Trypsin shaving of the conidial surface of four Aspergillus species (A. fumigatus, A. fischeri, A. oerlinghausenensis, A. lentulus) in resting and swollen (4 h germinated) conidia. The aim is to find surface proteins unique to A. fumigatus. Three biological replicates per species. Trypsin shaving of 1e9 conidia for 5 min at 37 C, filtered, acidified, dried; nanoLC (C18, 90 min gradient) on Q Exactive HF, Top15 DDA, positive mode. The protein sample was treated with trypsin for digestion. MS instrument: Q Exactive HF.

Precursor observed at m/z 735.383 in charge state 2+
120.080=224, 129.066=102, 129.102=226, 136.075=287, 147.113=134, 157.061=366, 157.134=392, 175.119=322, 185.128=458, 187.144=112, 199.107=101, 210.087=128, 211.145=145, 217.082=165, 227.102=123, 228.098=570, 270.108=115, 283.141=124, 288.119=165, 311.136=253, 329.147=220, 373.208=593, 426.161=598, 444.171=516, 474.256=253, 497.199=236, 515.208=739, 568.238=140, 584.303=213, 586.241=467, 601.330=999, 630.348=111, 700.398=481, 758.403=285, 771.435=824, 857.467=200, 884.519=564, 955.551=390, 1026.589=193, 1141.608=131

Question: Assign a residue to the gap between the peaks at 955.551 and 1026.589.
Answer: Peak-to-peak difference 71.038; matches alanine (A), residue mass 71.037.

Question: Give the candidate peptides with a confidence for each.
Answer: (fo)-QATDAALAVPLSER
Estimated probability: 90%

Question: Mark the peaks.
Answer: 175.119 y1 | 601.330 y5 | 700.398 y6 | 771.435 y7 | 884.519 y8 | 955.551 y9 | 1026.589 y10 | 1141.608 y11 | 157.061 b1 | 228.098 b2 | 329.147 b3 | 444.171 b4 | 515.208 b5 | 586.241 b6 | 584.303 y5-NH3 | 210.087 b2-H2O | 311.136 b3-H2O | 426.161 b4-H2O | 497.199 b5-H2O | 568.238 b6-H2O | 129.066 a1 | 157.134 int. AL-CO | 185.128 int. AL | 211.145 int. PL | 217.082 int. TD | 270.108 int. ATD-H2O | 288.119 int. ATD

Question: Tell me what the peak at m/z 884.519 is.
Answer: m/z 884.519 = y8; the last 8 residues (LAVPLSER), charge 1+.